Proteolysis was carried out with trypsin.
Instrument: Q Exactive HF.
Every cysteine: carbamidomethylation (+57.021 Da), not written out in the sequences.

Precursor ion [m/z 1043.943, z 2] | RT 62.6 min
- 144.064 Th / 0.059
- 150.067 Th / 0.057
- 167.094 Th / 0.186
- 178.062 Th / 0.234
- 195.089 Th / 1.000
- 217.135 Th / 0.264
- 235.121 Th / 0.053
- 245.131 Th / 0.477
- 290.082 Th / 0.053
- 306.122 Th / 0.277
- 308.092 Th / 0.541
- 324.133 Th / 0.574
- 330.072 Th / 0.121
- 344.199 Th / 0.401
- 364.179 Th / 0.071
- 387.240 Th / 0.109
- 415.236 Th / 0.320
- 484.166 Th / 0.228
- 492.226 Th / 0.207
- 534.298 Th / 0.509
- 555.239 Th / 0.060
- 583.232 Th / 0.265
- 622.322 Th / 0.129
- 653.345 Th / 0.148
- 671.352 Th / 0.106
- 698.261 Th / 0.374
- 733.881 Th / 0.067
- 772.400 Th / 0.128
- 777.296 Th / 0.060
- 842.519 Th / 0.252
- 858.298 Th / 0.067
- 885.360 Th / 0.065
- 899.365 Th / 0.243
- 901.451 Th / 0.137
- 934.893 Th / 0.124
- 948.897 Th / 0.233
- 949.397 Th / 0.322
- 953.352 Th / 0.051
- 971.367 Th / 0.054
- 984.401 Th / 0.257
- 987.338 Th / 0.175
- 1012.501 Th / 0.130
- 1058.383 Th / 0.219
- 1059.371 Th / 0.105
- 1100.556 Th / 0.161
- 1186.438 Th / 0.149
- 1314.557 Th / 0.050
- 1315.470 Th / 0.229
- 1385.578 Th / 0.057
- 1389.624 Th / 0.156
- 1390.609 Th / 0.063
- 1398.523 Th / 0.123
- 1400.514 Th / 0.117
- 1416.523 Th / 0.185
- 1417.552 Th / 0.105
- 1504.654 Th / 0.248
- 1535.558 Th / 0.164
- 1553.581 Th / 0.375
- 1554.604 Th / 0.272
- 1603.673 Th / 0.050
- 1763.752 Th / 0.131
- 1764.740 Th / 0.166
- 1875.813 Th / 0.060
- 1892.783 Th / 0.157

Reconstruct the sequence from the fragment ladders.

The precursor m/z of 1043.943 at charge 2+ translates to a neutral mass of 2085.871 Da.

y-ion ladder, read starting at the C-terminus, from H2O plus a proton (19.018):
y? 534.298: +515.280 = a gap of unknown composition
y? 671.352: +137.054 = H
y? 772.400: +101.048 = T
y? 901.451: +129.051 = E
y? 1100.556: +199.105 = a gap (could be A + Q, in either order)
y? 1389.624: +289.068 = a gap (could be C(+57.02) + E, in either order)
y? 1504.654: +115.030 = D
y? 1763.752: +259.098 = a gap (could be C(+57.02) + V, or M + Q, in either order)
y? 1892.783: +129.031 = E
From the final y ion to the whole peptide (MH+): 194.10 = a gap (could be G + H, or P + P, in either order)

Start at 1.007 (a proton) and follow the b series from the N-terminus:
b2 195.089: +194.082 = a gap (could be G + H, in either order)
b3 324.133: +129.044 = E
b4 484.166: +160.033 = C(+57.02)
b5 583.232: +99.066 = V
b6 698.261: +115.029 = D
b7 858.298: +160.037 = C(+57.02)
b8 987.338: +129.040 = E
b9 1058.383: +71.045 = A
b10 1186.438: +128.055 = Q
b11 1315.470: +129.032 = E
b12 1416.523: +101.053 = T
b13 1553.581: +137.058 = H
From: last b ion; to: whole peptide (MH+ - H2O); difference: 515.29 = a gap of unknown composition

Putting the steps together: <gap 194.082>ECVDCEAQETH<gap 515.280>. This is not a full sequence.

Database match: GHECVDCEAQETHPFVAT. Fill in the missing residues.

194.082 = GH (calculated 194.080)
515.280 = PFVAT (calculated 515.274)
Calculated mass 2085.852 Da; observed 2085.871 Da.

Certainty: almost certain, 99%
Ion assignments: {"y5": 534.30, "y6": 671.35, "y7": 772.40, "y8": 901.45, "y10": 1100.56, "y12": 1389.62, "y13": 1504.65, "y15": 1763.75, "y16": 1892.78, "b2": 195.09, "b3": 324.13, "b4": 484.17, "b5": 583.23, "b6": 698.26, "b7": 858.30, "b8": 987.34, "b9": 1058.38, "b10": 1186.44, "b11": 1315.47, "b12": 1416.52, "b13": 1553.58, "b13^2+": 777.30, "b15^2+": 899.37, "b16^2+": 948.90, "b17^2+": 984.40, "y6-18": 653.35, "y9-17": 1012.50, "b3-18": 306.12, "b12-18": 1398.52, "b13-18": 1535.56, "a2": 167.09, "a5": 555.24, "internal PF-28": 217.14, "internal HP": 235.12, "internal PF": 245.13, "internal EC": 290.08, "internal PFV": 344.20, "internal PFVA": 415.24, "b16^2+ iso1": 949.40}